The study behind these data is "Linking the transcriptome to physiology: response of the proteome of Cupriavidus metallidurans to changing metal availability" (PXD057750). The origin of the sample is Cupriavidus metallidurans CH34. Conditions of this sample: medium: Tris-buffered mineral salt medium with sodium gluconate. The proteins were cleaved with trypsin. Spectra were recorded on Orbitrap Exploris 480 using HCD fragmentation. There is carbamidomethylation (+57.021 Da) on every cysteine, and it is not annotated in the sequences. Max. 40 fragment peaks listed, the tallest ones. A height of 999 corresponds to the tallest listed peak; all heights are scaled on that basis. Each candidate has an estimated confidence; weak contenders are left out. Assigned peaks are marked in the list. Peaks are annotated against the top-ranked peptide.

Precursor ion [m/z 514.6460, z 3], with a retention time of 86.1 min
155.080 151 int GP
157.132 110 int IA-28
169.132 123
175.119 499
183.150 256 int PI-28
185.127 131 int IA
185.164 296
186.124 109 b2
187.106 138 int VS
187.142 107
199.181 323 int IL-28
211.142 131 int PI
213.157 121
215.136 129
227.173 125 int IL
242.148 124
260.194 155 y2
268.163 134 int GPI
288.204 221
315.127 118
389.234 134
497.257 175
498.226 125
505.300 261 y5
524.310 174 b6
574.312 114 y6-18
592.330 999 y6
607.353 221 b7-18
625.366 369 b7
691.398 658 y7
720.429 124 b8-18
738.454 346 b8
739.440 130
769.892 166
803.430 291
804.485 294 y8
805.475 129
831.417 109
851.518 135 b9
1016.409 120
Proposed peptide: GKGPIATILVSSGTLK, near certain
Formula: C69H124N18O21 | Precursor error: -1.7 ppm | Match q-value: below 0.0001 | Protein: Translation initiation factor IF-2 (infB, Q1LLR6) | Taxon: Cupriavidus metallidurans | Measured neutral mass: 1540.916 Da | Order taken from the database: G1-K2, G3-A6, S12-T14, L15-K16